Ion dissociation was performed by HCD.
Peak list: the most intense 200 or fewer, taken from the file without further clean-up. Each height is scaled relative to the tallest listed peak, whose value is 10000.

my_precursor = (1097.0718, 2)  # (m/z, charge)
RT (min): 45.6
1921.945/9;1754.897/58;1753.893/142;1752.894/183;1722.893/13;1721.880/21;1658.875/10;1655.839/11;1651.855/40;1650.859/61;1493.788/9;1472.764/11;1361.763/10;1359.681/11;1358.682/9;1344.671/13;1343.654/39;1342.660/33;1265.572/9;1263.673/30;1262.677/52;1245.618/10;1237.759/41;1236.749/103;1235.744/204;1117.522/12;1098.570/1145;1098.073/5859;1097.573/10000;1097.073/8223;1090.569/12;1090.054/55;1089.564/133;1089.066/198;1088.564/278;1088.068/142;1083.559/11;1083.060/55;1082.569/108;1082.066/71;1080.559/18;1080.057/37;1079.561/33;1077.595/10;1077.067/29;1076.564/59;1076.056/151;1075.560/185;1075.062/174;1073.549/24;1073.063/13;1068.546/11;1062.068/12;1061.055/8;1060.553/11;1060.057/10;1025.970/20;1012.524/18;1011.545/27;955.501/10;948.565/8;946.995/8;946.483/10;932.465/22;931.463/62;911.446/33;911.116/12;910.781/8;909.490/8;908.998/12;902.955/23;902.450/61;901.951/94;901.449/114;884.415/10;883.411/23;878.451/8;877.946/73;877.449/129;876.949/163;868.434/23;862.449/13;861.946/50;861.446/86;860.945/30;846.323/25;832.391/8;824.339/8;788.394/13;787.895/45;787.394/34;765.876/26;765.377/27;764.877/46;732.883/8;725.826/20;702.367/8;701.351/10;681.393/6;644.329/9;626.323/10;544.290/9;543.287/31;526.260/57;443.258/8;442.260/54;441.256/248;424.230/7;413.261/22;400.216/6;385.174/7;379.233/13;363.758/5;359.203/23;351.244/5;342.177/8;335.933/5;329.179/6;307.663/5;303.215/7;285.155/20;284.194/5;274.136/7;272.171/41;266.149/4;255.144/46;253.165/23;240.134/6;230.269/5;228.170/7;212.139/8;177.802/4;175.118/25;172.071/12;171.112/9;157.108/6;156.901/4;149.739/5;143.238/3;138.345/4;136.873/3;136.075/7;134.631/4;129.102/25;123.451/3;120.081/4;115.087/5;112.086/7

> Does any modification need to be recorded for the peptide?
Negative.

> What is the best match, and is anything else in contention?
1. GNLRPPSLLQGEVMGTPSSPR | 99%

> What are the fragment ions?
112.09 = imm(R-NH3); 157.11 = y1-H2O; 172.07 = b2; 175.12 = y1; 255.14 = y2-NH3; 272.17 = y2; 285.16 = b3; 342.18 = y3-NH3; 359.20 = y3; 413.26 = a4; 424.23 = b4-NH3; 441.26 = b4; 442.26 = b4 M+1; 526.26 = y5-NH3; 543.29 = y5; 544.29 = y5 M+1; 626.32 = y6-H2O; 644.33 = y6; 701.35 = y7; 832.39 = y8; 868.43 = y17-NH3^2; 876.95 = y17^2; 877.45 = y17^2 M+1; 877.95 = y17^2 M+2; 878.45 = y17^2 M+3; 931.46 = y9; 932.47 = y9 M+1; 946.48 = y18-NH3^2; 948.57 = b9; 1011.55 = y19^2; 1060.06 = y20-NH3^2; 1060.55 = y20-NH3^2 M+1; 1061.06 = y20-NH3^2 M+2; 1068.55 = y20^2; 1088.07 = parent-H2O^2; 1088.56 = parent-NH3^2; 1089.07 = parent-NH3^2 M+1; 1089.56 = parent-NH3^2 M+2; 1097.07 = parent^2; 1097.57 = parent^2 M+1; 1098.07 = parent^2 M+2; 1098.57 = parent^2 M+3; 1117.52 = y11; 1262.68 = b12; 1263.67 = b12 M+1; 1358.68 = y13; 1359.68 = y13 M+1; 1361.76 = b13; 1650.86 = b16; 1651.86 = b16 M+1; 1655.84 = y16; 1752.89 = y17; 1753.89 = y17 M+1; 1754.90 = y17 M+2; 1921.95 = b19

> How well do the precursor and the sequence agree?
That is an error of -3.7 ppm, since the calculated m/z is 1097.0759.

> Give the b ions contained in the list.
b2, b3, b4, b9, b12, b13, b16 and b19.

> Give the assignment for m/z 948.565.
m/z 948.565 is identified as b9, representing the first 9 residues (GNLRPPSLL), charge 1+.